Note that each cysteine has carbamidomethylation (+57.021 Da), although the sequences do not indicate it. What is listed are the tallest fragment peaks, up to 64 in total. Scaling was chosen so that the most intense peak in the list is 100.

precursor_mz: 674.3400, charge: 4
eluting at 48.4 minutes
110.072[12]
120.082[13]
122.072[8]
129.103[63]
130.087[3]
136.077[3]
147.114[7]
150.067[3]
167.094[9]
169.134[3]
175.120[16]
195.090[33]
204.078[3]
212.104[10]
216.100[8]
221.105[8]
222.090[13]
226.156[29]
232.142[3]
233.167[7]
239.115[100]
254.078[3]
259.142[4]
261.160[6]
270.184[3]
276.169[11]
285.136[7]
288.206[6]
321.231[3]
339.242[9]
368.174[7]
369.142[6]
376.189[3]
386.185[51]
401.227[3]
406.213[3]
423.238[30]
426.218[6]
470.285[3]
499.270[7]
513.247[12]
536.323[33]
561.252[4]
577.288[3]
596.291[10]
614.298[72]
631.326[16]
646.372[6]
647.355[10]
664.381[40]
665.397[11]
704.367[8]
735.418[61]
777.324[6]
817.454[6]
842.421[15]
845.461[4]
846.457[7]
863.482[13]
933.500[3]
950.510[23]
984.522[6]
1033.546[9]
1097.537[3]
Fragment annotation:
110.072: H immonium
120.082: F immonium
175.120: y1
216.100: int SQ
221.105: b2-H2O
226.156: int PK
233.167: int FL-CO
239.115: b2
259.142: y2-NH3
261.160: int FL
276.169: y2
285.136: int HF
339.242: int PKL
368.174: b3-H2O
376.189: int FLD
386.185: b3
406.213: y3-NH3
423.238: y3
499.270: b4
513.247: int HFLD
536.323: y4
596.291: b5-H2O
614.298: b5
646.372: y5-H2O
647.355: y5-NH3
664.381: y5
735.418: y6
845.461: y7-H2O
846.457: y7-NH3
863.482: y7
950.510: y8
Peptide: THFLDPKLM[+15.9949]KEEQMSQAQLFTR
Confidence: 0.60
Alternative assignments: THFLDPKLMKEEQM[+15.9949]SQAQLFTR 0.30
The peaks do not settle the modification site.
Protein: Acyl-coenzyme A thioesterase THEM4 (THEM4, Q5T1C6) | Position in protein: 92-113 | Organism: Homo sapiens | Precursor neutral mass: 2693.331 Da

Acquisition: Source organism: Homo sapiens. Proteins were proteolysed with trypsin. Which fragmentation method? HCD.